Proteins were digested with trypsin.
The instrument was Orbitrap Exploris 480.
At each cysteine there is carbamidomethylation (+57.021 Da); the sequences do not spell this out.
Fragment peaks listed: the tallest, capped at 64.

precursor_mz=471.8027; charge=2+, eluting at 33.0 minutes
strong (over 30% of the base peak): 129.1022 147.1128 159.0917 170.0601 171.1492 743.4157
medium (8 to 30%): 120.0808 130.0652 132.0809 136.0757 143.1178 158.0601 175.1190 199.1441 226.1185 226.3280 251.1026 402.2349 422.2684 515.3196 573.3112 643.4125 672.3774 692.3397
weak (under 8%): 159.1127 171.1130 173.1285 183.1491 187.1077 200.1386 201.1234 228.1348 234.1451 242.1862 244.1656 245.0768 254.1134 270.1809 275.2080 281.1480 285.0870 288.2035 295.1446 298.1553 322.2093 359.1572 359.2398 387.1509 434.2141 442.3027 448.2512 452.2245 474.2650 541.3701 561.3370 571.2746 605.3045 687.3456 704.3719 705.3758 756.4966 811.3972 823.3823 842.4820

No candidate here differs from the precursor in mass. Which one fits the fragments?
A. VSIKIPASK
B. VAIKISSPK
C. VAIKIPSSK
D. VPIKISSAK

Candidate A.

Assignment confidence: 99%
Peak assignments:
y1-H2O: 129.1022
y1: 147.1128
y4: 402.2349
y6: 643.4125
y8++: 422.2684
y5: 515.3196
b2: 187.1077
a2: 159.1127
y2: 234.1451
b5: 541.3701
y7: 756.4966
y6++: 322.2093
Looks chimeric with: VVAVNNIGR, 2+, precursor 471.28. Ions: y1 175.1190, b2 199.1441, b3 270.1809, y5 573.3112, y6 672.3774, y7 743.4157, y8 842.4820